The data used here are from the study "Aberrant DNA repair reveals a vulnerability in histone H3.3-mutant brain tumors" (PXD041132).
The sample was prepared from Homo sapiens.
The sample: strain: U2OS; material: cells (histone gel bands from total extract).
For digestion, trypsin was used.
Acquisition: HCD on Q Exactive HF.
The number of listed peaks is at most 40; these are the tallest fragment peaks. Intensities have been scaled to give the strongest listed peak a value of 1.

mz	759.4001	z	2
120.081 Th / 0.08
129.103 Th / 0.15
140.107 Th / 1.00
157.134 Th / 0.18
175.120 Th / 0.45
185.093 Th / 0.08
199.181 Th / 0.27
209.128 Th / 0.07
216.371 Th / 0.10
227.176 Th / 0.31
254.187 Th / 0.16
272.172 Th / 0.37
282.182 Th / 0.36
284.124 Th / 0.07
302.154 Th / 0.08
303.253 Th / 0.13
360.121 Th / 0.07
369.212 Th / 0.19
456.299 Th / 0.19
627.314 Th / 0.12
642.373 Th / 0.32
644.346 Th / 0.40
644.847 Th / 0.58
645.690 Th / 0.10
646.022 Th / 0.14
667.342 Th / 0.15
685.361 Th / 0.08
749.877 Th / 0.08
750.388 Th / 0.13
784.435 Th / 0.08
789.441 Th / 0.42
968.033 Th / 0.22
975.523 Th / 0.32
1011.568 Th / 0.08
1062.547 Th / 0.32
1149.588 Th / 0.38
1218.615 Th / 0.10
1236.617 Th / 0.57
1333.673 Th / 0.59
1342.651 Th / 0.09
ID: K[Propionyl]PSSSWFWK[Propionyl]PR (strong, 90%)
Molecular formula: C74H104N18O17; Calculated monoisotopic mass: 1516.7827 Da; Share of listed intensity explained: 56%; Backbone bonds with an ion: 10 of 10; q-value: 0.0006; Measured neutral mass: 1516.786 Da; Order taken from the database: none
Interpreted peaks:
120.081 Th / 0.08 (imm. F)
129.103 Th / 0.15 (unknown)
140.107 Th / 1.00 (unknown)
157.134 Th / 0.18 (a(1))
175.120 Th / 0.45 (y(1))
185.093 Th / 0.08 (int. PS)
199.181 Th / 0.27 (unknown)
209.128 Th / 0.07 (unknown)
216.371 Th / 0.10 (unknown)
227.176 Th / 0.31 (unknown)
254.187 Th / 0.16 (a(2))
272.172 Th / 0.37 (y(2))
282.182 Th / 0.36 (b(2))
284.124 Th / 0.07 (unknown)
302.154 Th / 0.08 (unknown)
303.253 Th / 0.13 (unknown)
360.121 Th / 0.07 (unknown)
369.212 Th / 0.19 (b(3))
456.299 Th / 0.19 (y(3))
627.314 Th / 0.12 (unknown)
642.373 Th / 0.32 (y(4))
644.346 Th / 0.40 (unknown)
644.847 Th / 0.58 (unknown)
645.690 Th / 0.10 (unknown)
646.022 Th / 0.14 (unknown)
667.342 Th / 0.15 (y(10)++)
685.361 Th / 0.08 (unknown)
749.877 Th / 0.08 (unknown)
750.388 Th / 0.13 (parent-H2O++)
784.435 Th / 0.08 (unknown)
789.441 Th / 0.42 (y(5))
968.033 Th / 0.22 (unknown)
975.523 Th / 0.32 (y(6))
1011.568 Th / 0.08 (unknown)
1062.547 Th / 0.32 (y(7))
1149.588 Th / 0.38 (y(8))
1218.615 Th / 0.10 (y(9)-H2O)
1236.617 Th / 0.57 (y(9))
1333.673 Th / 0.59 (y(10))
1342.651 Th / 0.09 (unknown)